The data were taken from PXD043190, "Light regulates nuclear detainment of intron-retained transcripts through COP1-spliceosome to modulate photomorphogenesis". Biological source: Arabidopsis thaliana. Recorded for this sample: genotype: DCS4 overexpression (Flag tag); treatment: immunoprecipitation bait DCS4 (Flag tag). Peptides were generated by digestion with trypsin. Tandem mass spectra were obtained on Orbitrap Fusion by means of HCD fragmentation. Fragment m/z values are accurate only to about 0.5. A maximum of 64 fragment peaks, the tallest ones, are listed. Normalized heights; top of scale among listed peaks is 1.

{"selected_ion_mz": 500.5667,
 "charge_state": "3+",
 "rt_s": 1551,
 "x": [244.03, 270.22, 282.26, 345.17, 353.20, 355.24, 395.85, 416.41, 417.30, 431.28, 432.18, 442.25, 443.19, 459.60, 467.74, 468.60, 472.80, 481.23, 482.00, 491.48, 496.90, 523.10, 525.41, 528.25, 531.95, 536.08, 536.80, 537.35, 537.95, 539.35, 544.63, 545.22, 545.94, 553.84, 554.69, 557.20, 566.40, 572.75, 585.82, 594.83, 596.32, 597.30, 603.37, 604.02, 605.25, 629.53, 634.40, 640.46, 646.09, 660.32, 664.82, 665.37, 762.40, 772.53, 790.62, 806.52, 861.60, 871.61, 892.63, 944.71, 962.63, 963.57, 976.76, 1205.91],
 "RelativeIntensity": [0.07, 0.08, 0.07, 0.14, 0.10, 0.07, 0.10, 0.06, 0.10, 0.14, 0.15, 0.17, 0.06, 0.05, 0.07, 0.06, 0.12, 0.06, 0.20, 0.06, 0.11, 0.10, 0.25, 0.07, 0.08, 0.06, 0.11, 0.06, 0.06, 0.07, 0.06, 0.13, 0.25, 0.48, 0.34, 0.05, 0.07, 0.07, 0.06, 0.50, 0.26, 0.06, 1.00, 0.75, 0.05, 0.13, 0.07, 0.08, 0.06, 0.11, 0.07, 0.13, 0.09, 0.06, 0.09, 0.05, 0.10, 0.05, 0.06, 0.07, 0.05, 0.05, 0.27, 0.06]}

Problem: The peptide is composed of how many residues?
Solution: Residue count: 14.

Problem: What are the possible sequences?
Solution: VGGTNHSHATQDLY (confidence 0.98)

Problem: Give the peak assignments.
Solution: [(395.85, "b8(2+)"), (431.28, "b9(2+)"), (472.80, "b10-H2O(2+)"), (482.00, "b10(2+)"), (545.94, "b11(2+)"), (566.40, "b6"), (603.37, "b12(2+)"), (861.60, "b9"), (962.63, "b10")]

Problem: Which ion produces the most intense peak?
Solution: That peak, m/z 603.37, is b12(2+): the first 12 residues (VGGTNHSHATQD), charge 2+.

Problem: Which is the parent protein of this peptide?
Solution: Catalase-2 (CAT2, P25819), residues 243 to 256 (shared; other genes: 3).